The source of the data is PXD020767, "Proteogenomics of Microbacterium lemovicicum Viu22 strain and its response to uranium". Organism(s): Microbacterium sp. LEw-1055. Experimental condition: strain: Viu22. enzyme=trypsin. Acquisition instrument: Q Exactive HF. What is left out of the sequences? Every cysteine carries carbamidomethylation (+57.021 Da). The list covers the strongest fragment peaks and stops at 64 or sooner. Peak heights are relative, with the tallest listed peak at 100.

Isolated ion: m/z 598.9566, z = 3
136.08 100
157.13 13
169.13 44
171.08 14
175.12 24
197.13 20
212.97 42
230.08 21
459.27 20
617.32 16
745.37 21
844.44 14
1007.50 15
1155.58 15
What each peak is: 175.12 y1 +R, 617.32 y5, 745.37 y6 +Q, 844.44 y7 +V, 1007.50 y8 +Y, 169.13 PV-CO internal, 197.13 PV internal, 230.08 ND internal, 136.08 immonium Y
Top hit: TNDNPVFYVQYAHAR
Probability correct: 90%
Runners-up: none
Chemical formula: C81H115N23O24; Precursor error: -0.3 ppm; Explained intensity: 72%; Neutral mass: 1793.848 Da; Order not fixed by the main ion series: T1-F7, Y11-A14